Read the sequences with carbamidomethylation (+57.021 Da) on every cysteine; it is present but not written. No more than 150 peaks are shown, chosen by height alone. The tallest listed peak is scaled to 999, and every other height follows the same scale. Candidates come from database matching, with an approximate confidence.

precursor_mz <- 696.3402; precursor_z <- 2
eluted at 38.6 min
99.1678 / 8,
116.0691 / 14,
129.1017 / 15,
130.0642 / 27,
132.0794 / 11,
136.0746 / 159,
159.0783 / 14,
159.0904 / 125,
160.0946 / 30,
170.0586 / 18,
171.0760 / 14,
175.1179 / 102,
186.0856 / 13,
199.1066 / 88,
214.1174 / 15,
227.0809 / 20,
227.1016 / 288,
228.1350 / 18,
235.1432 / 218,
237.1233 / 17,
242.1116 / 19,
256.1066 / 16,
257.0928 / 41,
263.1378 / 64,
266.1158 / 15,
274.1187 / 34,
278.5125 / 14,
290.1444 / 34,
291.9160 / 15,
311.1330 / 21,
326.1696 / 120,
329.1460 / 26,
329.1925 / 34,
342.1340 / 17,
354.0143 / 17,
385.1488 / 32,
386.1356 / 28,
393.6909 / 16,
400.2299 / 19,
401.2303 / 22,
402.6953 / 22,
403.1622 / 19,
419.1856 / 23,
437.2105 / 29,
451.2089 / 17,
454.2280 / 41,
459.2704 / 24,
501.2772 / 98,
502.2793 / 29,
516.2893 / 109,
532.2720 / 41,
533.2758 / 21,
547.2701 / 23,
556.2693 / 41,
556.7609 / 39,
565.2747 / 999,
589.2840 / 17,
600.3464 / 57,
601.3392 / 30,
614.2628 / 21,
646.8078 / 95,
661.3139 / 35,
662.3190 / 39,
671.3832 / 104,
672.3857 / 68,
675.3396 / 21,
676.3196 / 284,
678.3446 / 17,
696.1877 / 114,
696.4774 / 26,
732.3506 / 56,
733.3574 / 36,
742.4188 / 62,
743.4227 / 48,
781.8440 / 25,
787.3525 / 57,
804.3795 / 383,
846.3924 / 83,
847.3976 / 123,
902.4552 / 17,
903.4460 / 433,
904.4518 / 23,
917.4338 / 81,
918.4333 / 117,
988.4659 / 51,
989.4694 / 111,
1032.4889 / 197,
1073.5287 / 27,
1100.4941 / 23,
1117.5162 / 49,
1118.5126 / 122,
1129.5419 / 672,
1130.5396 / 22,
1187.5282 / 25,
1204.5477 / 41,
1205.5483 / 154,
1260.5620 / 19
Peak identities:
* 136.0746 = imm. Y
* 175.1179 = y1
* 199.1066 = internal PE-CO
* 227.1016 = internal PE
* 228.1350 = internal VQ
* 235.1432 = a2
* 263.1378 = b2
* 326.1696 = internal PEV
* 402.6953 = y8++
* 454.2280 = internal PEVQ
* 459.2704 = y5
* 516.2893 = y6
* 556.2693 = y11-H2O++
* 556.7609 = y11-NH3++
* 565.2747 = y11++
* 614.2628 = internal PEVQC
* 646.8078 = y12++
* 676.3196 = y7
* 787.3525 = y8-NH3
* 804.3795 = y8
* 903.4460 = y9
* 904.4518 = y9 iso1
* 1032.4889 = y10
* 1129.5419 = y11
* 1130.5396 = y11 iso1
Top hit: VYPEVQCGGGGIR
Match confidence: 99%
Alternative assignments: none close
Modifications: only the fixed ones
Formula: C59H94N18O19S
Calculated monoisotopic mass: 1390.6663 Da
Mass error: -0.3 ppm
Explained intensity: 61%
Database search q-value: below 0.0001
Precursor neutral mass: 1390.666 Da
Order not fixed by the main ion series: G9-I12
Probably mixed in: WSEAANAEIEDR/2 at m/z 695.82, with b2 274.1187, y2 290.1444, b3 403.1622, y3 419.1856, y4 532.2720, y5 661.3139, y6 732.3506, y7 846.3924, y8 917.4338, y9 988.4659, y10 1117.5162, y11 1204.5477

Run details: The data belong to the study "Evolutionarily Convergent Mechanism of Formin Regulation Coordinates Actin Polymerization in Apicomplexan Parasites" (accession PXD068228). Organism(s): Toxoplasma gondii ME49. Conditions of this sample: strain: ME49; extract: in-gel tryptic digest. The digesting enzyme was trypsin. The instrument used was Orbitrap Eclipse.